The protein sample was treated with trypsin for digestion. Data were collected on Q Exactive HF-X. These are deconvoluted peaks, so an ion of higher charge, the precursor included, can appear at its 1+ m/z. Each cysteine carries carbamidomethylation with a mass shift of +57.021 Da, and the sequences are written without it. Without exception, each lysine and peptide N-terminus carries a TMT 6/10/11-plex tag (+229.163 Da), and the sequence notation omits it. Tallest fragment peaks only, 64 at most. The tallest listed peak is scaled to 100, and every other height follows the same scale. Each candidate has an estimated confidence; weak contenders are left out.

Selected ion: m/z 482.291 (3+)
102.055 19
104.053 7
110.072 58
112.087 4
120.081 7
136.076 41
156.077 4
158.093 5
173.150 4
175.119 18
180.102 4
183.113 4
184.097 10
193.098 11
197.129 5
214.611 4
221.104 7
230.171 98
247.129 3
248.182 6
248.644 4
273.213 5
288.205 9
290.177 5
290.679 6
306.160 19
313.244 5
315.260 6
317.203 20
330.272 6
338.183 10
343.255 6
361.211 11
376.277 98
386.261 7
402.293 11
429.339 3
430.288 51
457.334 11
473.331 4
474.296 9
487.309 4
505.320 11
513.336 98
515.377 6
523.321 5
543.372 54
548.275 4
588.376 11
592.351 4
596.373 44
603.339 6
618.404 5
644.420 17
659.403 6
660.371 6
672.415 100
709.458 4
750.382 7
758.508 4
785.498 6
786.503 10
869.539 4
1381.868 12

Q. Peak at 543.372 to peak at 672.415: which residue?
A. Spacing 129.043 -> glutamate (E), residue mass 129.043.

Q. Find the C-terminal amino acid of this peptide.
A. Lysine, i.e. K.

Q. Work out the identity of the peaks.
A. 376.28 is y1; 513.34 is y2; 660.37 is y3; 317.20 is b1; 430.29 is b2; 543.37 is b3; 672.42 is b4; 785.50 is b5; 596.37 is y3-CH4SO; 709.46 is y4-CH4SO; 402.29 is a2; 515.38 is a3; 644.42 is a4; 102.06 is immonium E; 104.05 is immonium M; 110.07 is immonium H; 230.17 is tag ion

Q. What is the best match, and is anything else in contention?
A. SILEIM[Oxidation]HK
Confidence: 0.99